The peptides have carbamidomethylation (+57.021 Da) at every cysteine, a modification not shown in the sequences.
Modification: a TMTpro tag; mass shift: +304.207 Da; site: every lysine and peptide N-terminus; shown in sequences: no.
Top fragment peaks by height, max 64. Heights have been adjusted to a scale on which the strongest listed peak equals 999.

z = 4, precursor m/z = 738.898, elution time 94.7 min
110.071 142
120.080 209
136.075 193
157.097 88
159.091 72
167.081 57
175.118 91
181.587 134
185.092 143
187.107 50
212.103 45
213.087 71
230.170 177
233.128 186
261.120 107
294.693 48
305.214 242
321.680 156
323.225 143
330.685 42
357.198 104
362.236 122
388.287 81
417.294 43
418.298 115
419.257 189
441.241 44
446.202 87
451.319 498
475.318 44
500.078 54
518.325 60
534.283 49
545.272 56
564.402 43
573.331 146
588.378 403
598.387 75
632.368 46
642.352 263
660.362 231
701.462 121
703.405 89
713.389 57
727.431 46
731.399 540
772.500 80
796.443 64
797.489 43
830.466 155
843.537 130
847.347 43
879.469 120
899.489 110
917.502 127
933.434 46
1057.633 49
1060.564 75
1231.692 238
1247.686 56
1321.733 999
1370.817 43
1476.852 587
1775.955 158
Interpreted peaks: y1 +K 451.319, y2 +H 588.378, y2 2+ 294.693, y3 +L 701.462, y4 +A 772.500, y5 +A 843.537, y7 +DV 1057.633, y9 +SS 1231.692, y12 2+ +FNV 796.443, y14 +PS 1775.955, b1 +G 362.236, b2 +G 419.257, b4 +PG 573.331, b5 +S 660.362, b6 +A 731.399, b7 +V 830.466, b8 +S 917.502, y14-H2O 2+ 879.469, b5-H2O 642.352, b6-H2O 713.389, b8-H2O 899.489, a5 632.368, a6 703.405, internal SP-CO 157.097, internal SP-H2O 167.081, internal SP 185.092, internal VS 187.107, internal GPG 212.103, internal PSFN 446.202, internal PSFNV 545.272, immonium H 110.071, immonium F 120.080, immonium Y 136.075, cleaved tag 305.214
Suggested sequence: GGPGSAVSPYPSFNVSSDVAALHK
Confidence: 99%
Other candidates: nothing close
Modified residues: only the fixed ones
Theoretical neutral mass: 2951.5638 Da
Bond coverage: 16 of 23
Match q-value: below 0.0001
Source protein: Annexin A1 (Anxa1, P10107)
Measured neutral mass: 2951.563 Da
Stretches of unproven order: P3-G4, P9-Y10, P11-S12, F13-V15, D18-V19

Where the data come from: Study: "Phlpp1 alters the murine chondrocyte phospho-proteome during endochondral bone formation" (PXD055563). Sample: Mus musculus. Recorded for this sample: material: chondrocytes; extract: total protein (unenriched); fraction: 09. The enzyme used for digestion was trypsin. The instrument was Orbitrap Fusion Lumos.